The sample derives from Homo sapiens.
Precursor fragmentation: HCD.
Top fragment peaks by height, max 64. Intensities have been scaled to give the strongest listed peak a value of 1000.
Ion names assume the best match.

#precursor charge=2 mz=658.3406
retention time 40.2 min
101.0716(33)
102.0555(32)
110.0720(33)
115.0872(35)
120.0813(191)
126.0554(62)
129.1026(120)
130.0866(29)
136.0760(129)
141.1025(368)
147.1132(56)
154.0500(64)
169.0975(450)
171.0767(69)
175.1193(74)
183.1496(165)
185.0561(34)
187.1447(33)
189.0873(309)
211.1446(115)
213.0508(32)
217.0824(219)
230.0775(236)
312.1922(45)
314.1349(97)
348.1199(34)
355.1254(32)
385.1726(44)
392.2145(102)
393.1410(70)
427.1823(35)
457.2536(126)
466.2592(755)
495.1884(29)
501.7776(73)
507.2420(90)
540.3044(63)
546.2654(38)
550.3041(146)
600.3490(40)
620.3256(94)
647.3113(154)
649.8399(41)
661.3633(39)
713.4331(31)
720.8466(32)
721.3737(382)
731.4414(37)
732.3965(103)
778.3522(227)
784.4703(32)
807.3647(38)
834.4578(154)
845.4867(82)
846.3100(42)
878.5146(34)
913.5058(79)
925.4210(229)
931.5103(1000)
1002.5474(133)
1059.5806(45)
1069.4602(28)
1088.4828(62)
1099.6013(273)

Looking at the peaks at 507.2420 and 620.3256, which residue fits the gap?
The distance between the peaks is 113.0836, which fits the residue mass of leucine or isoleucine (L/I), 113.0841.

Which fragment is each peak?
102.06: immonium E
129.10: y1-H2O
130.09: y1-NH3
141.10: internal-PA-CO
147.11: y1
169.10: internal-PA
183.15: internal-PL-CO
189.09: a2
211.14: internal-PL
217.08: b2
312.19: internal-PLT
314.13: b3
385.17: b4
392.21: y4
457.25: y9-H2O^2
466.26: y9^2
501.78: y10^2
507.24: y5
540.30: internal-PLTLD
550.30: y11^2
620.33: y6
721.37: y7
834.46: y8
913.51: y9-H2O
931.51: y9
1002.55: y10
1099.60: y11

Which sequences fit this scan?
SEPAPLTLDTSGK (prob. 99%)